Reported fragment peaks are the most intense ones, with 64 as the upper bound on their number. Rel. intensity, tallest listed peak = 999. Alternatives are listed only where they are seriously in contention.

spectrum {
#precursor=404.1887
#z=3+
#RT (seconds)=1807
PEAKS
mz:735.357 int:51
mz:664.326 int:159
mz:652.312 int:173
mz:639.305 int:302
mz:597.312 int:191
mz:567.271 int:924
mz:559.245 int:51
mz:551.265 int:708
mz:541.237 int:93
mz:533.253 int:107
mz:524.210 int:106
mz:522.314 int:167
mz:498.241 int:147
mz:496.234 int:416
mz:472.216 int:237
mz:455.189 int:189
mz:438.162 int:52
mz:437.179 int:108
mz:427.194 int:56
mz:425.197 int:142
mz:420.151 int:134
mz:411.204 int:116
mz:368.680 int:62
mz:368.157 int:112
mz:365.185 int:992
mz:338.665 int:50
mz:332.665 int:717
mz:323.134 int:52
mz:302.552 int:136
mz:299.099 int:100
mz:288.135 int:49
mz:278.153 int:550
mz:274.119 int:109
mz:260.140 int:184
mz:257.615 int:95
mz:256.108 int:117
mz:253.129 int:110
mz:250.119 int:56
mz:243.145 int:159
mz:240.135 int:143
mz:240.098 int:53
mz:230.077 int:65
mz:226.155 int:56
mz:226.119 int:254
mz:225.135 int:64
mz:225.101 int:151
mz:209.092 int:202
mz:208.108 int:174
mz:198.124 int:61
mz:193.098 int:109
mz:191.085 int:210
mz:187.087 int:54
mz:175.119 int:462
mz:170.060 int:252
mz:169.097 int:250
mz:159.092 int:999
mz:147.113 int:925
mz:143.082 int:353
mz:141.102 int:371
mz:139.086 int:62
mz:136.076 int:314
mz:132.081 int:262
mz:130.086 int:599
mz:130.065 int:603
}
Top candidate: NKNDSTWSMK
Certainty: secure
Could also be: -
Monoisotopic mass: 1209.5448 Da
Cleavages seen: 7 of 9
Protein: 1,4-alpha-glucan-branching enzyme 1, chloroplastic/amyloplastic (KK1_030562, A0A151RZ06)
Protein positions: 449-458
Observed mass: 1209.544 Da
Residues the ladder does not order: N1-K2, N3-D4
Fragment matches: y1 147.113; y2 278.153; y3 365.185; y4 551.265; y5 652.312; b2 243.145; b4 472.216; b5 559.245; y1-NH3 130.086; y4-H2O 533.253; b2-H2O 225.135; b2-NH3 226.119; b4-NH3 455.189; b5-H2O 541.237; b9-NH3(2+) 524.210; int(ND) 230.077; int(WS-H2O) 256.108; int(TW-CO) 260.140; int(WS) 274.119; int(TW) 288.135; Imm-W 159.092

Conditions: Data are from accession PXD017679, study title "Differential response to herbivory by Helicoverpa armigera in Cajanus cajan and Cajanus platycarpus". The sample material stems from Cajanus cajan. Recorded for this sample: material: leaf. Enzymatic digestion was performed using trypsin. The instrument was Q Exactive HF.